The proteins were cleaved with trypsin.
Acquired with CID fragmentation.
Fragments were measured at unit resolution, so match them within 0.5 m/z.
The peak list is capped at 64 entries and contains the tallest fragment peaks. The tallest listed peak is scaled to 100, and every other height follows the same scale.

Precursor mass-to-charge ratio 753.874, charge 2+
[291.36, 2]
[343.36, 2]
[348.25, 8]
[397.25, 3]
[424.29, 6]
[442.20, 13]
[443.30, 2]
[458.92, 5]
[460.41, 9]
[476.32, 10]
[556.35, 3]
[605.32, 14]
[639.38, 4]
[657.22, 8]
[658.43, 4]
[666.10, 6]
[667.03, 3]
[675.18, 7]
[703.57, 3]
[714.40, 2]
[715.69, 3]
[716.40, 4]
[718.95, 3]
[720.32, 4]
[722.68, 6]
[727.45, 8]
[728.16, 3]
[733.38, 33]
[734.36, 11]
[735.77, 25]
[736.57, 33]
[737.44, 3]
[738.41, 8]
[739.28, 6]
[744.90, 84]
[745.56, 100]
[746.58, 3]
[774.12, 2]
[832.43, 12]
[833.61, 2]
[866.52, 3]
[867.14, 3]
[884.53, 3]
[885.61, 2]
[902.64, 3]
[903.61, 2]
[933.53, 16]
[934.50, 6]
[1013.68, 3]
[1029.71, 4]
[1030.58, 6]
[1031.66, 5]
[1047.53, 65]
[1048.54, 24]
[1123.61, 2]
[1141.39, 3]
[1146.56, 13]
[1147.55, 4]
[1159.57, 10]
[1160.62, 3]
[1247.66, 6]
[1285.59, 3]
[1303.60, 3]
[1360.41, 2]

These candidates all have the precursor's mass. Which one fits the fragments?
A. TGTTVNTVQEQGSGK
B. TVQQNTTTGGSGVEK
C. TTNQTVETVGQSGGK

A
Matches among the b and y ions: 19 for A, 3 for B and 9 for C.

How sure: almost certain, 99%
What each peak is: [(348.25, "y4"), (476.32, "y5"), (605.32, "y6"), (733.38, "y7"), (832.43, "y8"), (933.53, "y9"), (1047.53, "y10"), (1146.56, "y11"), (1247.66, "y12"), (703.57, "y14++"), (460.41, "b5"), (1159.57, "b11"), (1303.60, "b13"), (716.40, "y7-NH3"), (1030.58, "y10-NH3"), (442.20, "b5-H2O"), (556.35, "b6-H2O"), (657.22, "b7-H2O"), (884.53, "b9-H2O"), (1285.59, "b13-H2O"), (744.90, "parent-H2O++"), (443.30, "b5-H2O 13C"), (734.36, "y7 13C"), (833.61, "y8 13C"), (885.61, "b9-H2O 13C"), (934.50, "y9 13C"), (1048.54, "y10 13C"), (1147.55, "y11 13C"), (1160.62, "b11 13C")]